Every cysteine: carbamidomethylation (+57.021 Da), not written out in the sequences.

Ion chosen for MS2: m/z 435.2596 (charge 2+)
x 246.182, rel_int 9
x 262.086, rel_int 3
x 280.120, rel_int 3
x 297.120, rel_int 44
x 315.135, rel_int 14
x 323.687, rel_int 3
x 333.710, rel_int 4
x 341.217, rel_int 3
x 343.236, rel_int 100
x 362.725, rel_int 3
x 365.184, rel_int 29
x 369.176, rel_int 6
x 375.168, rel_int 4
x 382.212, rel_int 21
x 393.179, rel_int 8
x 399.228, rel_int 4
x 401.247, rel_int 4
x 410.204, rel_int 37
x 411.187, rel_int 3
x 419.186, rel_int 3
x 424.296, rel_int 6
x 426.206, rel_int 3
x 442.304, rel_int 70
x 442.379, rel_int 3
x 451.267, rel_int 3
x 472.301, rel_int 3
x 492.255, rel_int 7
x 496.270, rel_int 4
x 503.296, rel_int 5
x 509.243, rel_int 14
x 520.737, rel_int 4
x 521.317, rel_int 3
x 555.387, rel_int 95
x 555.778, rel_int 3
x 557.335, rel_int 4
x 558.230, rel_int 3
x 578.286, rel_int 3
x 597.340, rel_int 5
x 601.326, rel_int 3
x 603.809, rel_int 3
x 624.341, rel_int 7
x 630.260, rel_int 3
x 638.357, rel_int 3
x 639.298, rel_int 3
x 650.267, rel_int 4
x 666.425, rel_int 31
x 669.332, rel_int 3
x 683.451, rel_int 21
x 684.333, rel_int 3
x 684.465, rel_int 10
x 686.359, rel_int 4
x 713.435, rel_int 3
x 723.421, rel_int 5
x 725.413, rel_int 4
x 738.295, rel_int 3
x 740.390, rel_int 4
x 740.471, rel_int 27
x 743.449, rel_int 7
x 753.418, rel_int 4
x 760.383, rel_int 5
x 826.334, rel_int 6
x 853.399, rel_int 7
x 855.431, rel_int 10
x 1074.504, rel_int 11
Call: EGQIVPVK
How sure: high
Other contenders: none
Elemental formula: C39H68N10O12
Precursor error: +3.3 ppm
Explained intensity: 65%
Cleavages seen: 7 of 7
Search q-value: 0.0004
Source protein: UMP-CMP kinase (AM587_10010446, W2NY88)
Residues: 62-69
Observed mass: 868.505 Da
Assignments: 343.236 y3, 555.387 y5, 442.304 y4, 297.120 b3-H2O, 410.204 b4-H2O, 666.425 y6-NH3, 740.471 y7, 683.451 y6, 315.135 b3, 246.182 y2, 624.341 b6, 424.296 y4-H2O, 723.421 b7, 333.710 y6-NH3++, 411.187 b4-NH3

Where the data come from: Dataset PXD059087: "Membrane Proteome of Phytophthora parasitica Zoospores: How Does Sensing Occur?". Organism of origin: Phytophthora nicotianae. The study asks which membrane proteins of Phytophthora parasitica zoospores could mediate environmental sensing, and whether they are polarized between flagella and cell body. Flagella and cell bodies were separated by vortexing, enriched for membrane proteins, gel-fractionated into bands and analysed by label-free LC-MS/MS in four biological replicates per fraction. Experimental condition: material: zoospore flagella membrane fraction; time: zoospore stage; medium: V8 liquid medium, then 2% water agar for 7 days, zoospores released in water; extract: membrane-enriched (Mem-PER), SDS-PAGE gel band in-gel tryptic digest. Proteins were cut into peptides with trypsin. The instrument in this experiment was timsTOF Pro.